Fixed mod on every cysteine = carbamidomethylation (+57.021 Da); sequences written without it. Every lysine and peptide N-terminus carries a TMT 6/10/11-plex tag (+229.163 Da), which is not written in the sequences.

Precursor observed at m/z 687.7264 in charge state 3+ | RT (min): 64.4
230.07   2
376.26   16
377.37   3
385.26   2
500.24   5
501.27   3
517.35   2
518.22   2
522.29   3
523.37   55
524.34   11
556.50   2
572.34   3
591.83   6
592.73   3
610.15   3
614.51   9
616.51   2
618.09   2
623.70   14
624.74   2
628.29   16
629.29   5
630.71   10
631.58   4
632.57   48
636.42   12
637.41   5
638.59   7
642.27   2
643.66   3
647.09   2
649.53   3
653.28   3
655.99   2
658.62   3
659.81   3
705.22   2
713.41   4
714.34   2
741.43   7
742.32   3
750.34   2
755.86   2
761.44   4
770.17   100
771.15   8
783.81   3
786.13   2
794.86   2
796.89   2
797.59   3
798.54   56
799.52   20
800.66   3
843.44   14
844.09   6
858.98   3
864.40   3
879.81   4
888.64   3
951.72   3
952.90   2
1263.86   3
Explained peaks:
376.26,y1 +K
523.37,y2 +F
636.42,y3 +L
632.57,y9++
614.51,b4
798.54,b6 +AI
591.83,b10++
649.53,b11++ +D
713.41,b12++ +Q
770.17,b13++ +L
843.44,b14++ +F
623.70,y9-H2O++ or y9-NH3++
377.37,y1 13C
524.34,y2 13C
637.41,y3 13C
799.52,b6 13C
Top hit: AIAEAIPTDADQLFK (good, 90%)
Modified residues: only the fixed ones | Molecular formula: C88[13C]8H155N19[15N]2O28 | Monoisotopic mass: 2060.1560 Da | Mass error: +0.7 ppm | Explained intensity: 69%

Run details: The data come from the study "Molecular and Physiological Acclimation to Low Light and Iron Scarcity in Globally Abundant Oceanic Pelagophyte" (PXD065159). Sample origin: Pelagomonas calceolata. Cell pellets lysed, proteins reduced, alkylated, trypsin digested, C18 desalted, TMT10plex labelled with pooled reference channels, five sets fractionated by high-pH C18 and analysed on an LTQ Orbitrap Velos. Sample details: strain: CCMP1756; material: cells; medium: Aquil synthetic seawater; mixed conditions: iron replete, deplete and resupply at high and low light, day and night, plus pooled reference; fraction: 9. The sample was digested using trypsin. Instrument: LTQ Orbitrap Velos, CID. MS2 resolution: low (0.5 m/z tolerance).